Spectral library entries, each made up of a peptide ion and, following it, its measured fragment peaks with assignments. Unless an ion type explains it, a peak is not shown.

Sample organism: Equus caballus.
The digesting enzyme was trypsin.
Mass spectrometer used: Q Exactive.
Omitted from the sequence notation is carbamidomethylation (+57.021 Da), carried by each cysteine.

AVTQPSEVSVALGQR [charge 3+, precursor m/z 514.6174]
101.071 99 imm. Q
102.055 173 imm. E
112.087 62 imm. R-NH3
143.118 999 a2
158.092 76 y1-NH3
171.113 484 b2
175.119 357 y1
254.150 75 b3-H2O
258.145 66 internal SVA
272.160 65 b3
296.125 191 internal PSE-H2O
314.134 193 internal PSE
343.173 69 y3-NH3
360.199 711 y3
413.203 145 internal PSEV
456.255 66 y4-NH3
473.284 616 y4
500.234 74 internal PSEVS
544.321 832 y5
643.389 172 y6
730.422 414 y7
829.490 65 y8
1045.564 64 y10
1142.617 70 y11
Confidence: 0.99

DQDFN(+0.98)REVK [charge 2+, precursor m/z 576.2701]
120.081 54 imm. F
129.102 999 y1-H2O
130.086 178 y1-NH3
147.113 184 y1
216.098 26 a2
226.082 38 b2-H2O
227.066 76 b2-NH3
244.093 116 b2
246.181 80 y2
342.093 34 b3-NH3
359.120 53 b3
454.727 17 y7(2+)
531.325 52 y4
646.352 37 y5
777.318 26 b6
793.420 90 y6
878.364 41 a7
891.424 33 y7-NH3
906.356 66 b7
908.447 163 y7
Confidence: 0.99